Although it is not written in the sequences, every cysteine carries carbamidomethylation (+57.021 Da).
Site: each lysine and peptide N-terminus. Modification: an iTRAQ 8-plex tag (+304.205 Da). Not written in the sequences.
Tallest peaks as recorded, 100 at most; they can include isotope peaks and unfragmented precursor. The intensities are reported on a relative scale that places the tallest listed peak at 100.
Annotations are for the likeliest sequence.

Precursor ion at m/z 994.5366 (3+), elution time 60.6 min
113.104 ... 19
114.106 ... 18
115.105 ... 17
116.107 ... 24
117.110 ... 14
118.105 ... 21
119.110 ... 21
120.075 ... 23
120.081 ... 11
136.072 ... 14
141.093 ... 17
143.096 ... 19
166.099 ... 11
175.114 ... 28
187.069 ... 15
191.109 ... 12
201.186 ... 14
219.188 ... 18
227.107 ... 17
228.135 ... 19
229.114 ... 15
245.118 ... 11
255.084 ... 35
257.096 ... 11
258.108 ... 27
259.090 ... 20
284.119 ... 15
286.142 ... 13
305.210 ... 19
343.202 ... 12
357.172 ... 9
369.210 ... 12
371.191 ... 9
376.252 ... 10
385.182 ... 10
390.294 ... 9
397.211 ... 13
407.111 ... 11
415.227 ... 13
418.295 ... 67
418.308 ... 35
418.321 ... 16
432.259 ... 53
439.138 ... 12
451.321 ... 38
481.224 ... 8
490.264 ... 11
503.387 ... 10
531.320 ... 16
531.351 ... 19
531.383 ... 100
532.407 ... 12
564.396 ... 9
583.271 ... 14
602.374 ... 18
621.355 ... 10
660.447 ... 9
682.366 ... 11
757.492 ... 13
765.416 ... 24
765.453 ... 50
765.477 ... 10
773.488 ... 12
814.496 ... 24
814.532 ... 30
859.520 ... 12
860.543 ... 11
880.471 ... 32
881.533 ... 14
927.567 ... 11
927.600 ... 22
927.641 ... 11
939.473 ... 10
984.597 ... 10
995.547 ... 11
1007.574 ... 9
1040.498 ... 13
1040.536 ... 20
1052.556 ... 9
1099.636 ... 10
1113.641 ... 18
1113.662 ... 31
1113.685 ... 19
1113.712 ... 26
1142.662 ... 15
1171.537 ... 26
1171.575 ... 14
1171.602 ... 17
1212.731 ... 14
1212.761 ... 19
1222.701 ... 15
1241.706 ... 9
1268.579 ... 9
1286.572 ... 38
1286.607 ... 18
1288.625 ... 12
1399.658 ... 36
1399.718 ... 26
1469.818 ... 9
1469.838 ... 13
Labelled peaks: 113.10 = tag reporter, 114.11 = tag reporter, 115.11 = tag reporter, 116.11 = tag reporter, 117.11 = tag reporter, 118.11 = tag reporter, 119.11 = tag reporter, 228.14 = int. GIG, 286.14 = int. GEV, 371.19 = int. QEI, 390.29 = a1, 397.21 = int. LPEG, 415.23 = y4-NH3, 418.30 = b1, 432.26 = y4, 503.39 = a2, 531.32 = y5, 531.38 = b2, 583.27 = int. PEGIGE, 602.37 = y6, 757.49 = b4, 765.42 = y7, 814.50 = b5, 880.47 = y8, 927.57 = b6, 984.60 = b7, 1040.50 = y9, 1113.64 = b8, 1171.54 = y10, 1212.73 = b9, 1286.57 = y11, 1399.66 = y12, 1469.82 = b11
Peptide matches:
1. ILPEGIGEVQEIIDMCDYAVGLSR (confidence 99%)
Modified residues: only the fixed ones; Formula: C123[13C]7H213N32[15N]O42S2; Precursor mass error: +23.0 ppm; Explained intensity: 41%; Bond coverage: 18 of 23; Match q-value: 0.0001; Measured neutral mass: 2980.588 Da; Order not fixed by the main ion series: P3-E4, Q10-E11, G21-R24

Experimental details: The biological material was derived from Arachis hypogaea. Enzyme used for proteolysis: trypsin. The data come from TripleTOF 5600.